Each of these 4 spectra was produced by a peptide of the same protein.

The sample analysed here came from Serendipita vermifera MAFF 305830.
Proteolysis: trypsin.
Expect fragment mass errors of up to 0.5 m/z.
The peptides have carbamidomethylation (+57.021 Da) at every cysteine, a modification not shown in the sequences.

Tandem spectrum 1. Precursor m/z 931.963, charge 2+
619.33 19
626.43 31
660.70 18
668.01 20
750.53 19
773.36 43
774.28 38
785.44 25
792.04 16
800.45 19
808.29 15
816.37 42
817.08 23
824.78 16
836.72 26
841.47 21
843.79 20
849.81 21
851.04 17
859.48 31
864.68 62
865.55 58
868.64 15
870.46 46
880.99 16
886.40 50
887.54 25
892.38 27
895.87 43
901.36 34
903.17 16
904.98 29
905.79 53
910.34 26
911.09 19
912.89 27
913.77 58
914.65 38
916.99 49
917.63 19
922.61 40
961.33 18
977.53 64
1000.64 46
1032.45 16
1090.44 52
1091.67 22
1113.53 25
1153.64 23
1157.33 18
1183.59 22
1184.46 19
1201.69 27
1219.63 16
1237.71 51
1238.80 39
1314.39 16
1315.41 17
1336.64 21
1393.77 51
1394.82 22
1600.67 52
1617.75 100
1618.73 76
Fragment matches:
y7 750.53
y9 +LN 977.53
y10 +L 1090.44
y11 +F 1237.71
y11 2+ 619.33
y12 +V 1336.64
y13 +G 1393.77
y15 2+ +TH 816.37
b7 626.43
b8 +F 773.36
b9 +L 886.40
b11 +LN 1113.53
b16 1617.75
y11-H2O 1219.63
b12-NH3 1183.59
b9 iso1 887.54
b12-NH3 iso1 1184.46
y11 iso1 1238.80
y13 iso1 1394.82
b16 iso1 1618.73
Proposed peptide: SSGTHGVFLLNSNGMDVK (confidence 0.99)

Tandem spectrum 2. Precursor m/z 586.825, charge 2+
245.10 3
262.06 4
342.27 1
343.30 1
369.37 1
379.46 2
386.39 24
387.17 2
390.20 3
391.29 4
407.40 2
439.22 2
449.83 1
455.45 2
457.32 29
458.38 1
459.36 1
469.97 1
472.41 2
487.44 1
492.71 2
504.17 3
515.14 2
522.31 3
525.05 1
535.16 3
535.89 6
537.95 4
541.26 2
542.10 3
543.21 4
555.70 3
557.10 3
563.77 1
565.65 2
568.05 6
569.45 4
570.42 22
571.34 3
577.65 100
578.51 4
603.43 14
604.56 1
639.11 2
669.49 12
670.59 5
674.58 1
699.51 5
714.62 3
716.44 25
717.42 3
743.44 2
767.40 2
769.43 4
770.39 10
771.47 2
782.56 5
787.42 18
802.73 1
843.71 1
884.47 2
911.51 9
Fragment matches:
y3 +PNR 386.39
y4 +A 457.32
y5 +I 570.42
y6 +V 669.49
y7 +L 782.56
y8 +E 911.51
b2 +NF 262.06
b3 +E 391.29
b4 +L 504.17
b5 +V 603.43
b6 +I 716.44
b7 +A 787.42
b2-NH3 245.10
b6-NH3 699.51
b7-H2O 769.43
b7-NH3 770.39
precursor-H2O 2+ 577.65
y4 iso1 458.38
y5 iso1 571.34
b5 iso1 604.56
y6 iso1 670.59
b6 iso1 717.42
b7-NH3 iso1 771.47
Proposed peptide: NFELVIAPNR (confidence 0.99)

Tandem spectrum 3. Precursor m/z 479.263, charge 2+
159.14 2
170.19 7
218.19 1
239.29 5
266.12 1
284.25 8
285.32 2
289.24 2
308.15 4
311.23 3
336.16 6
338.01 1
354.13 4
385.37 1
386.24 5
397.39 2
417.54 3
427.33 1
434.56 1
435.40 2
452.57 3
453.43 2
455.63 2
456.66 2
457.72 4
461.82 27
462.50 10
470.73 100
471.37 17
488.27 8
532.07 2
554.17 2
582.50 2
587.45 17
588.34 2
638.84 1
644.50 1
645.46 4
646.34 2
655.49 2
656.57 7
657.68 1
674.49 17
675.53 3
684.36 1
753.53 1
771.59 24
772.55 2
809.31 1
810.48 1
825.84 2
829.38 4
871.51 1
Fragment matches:
y4 417.54
y5 +A 488.27
y6 +V 587.45
y7 +S 674.49
y8 +P 771.59
y8 2+ 386.24
b2 +WP 284.25
y7-H2O 656.57
precursor-H2O 2+ 470.73
y6 iso1 588.34
y7-H2O iso1 657.68
y7 iso1 675.53
y8 iso1 772.55
Proposed peptide: WPSVAQAAK (confidence 0.99)

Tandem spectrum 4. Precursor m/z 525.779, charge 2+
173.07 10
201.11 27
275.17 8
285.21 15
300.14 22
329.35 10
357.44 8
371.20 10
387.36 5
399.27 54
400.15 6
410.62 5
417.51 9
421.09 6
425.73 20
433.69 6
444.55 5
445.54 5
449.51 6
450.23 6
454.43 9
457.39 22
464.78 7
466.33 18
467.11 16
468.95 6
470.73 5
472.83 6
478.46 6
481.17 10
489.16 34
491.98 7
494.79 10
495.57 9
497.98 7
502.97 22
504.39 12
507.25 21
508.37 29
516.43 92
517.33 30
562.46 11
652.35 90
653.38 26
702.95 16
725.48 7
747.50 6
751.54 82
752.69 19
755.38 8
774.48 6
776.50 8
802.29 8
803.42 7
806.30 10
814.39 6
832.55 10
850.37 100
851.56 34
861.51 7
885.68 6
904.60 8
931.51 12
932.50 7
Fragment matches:
y3 +GAK 275.17
y5 +DV 489.16
y6 +Y 652.35
y7 +V 751.54
y8 +V 850.37
y8 2+ 425.73
b2 +AE 201.11
b3 +V 300.14
b4 +V 399.27
b5 +Y 562.46
b7 +DV 776.50
b9 +GA 904.60
y8-H2O 832.55
a2 173.07
a4 371.20
precursor-H2O 2+ 516.43
b4 iso1 400.15
y6 iso1 653.38
y7 iso1 752.69
y8 iso1 851.56
Proposed peptide: AEVVYDVGAK (confidence 0.99)

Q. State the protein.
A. Probable alpha/beta-glucosidase agdC (M408DRAFT_328656, A0A0C2XLJ6).

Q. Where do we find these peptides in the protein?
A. SSGTHGVFLLNSNGMDVK (202-219), WPSVAQAAK (629-637), NFELVIAPNR (766-775), AEVVYDVGAK (845-854).

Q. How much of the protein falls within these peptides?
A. The sequence coverage is 47 of 873 residues, equal to 5%.